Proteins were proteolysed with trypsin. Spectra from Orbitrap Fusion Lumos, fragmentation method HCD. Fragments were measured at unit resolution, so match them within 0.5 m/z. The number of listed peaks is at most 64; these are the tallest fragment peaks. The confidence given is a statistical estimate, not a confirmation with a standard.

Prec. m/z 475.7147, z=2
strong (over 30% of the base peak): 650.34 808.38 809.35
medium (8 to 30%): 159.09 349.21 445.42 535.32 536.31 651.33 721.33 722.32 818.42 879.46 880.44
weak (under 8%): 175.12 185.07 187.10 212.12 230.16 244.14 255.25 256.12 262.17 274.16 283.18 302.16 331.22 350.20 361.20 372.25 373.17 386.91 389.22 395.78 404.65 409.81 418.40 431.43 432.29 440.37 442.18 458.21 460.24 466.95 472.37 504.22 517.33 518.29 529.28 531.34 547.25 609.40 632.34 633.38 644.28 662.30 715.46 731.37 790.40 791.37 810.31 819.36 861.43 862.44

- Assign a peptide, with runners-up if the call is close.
  AASADWSDK, 99%

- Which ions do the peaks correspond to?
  {"262.17": "y2", "349.21": "y3", "535.32": "y4", "650.34": "y5", "721.33": "y6", "808.38": "y7", "879.46": "y8", "230.16": "b3", "790.40": "y7-H2O", "861.43": "y8-H2O", "212.12": "b3-H2O", "283.18": "b4-H2O", "466.95": "prec-H2O^2", "159.09": "imm. W", "350.20": "y3 M+1", "536.31": "y4 M+1", "651.33": "y5 M+1", "722.32": "y6 M+1", "809.35": "y7 M+1", "880.44": "y8 M+1"}

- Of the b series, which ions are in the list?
  b3.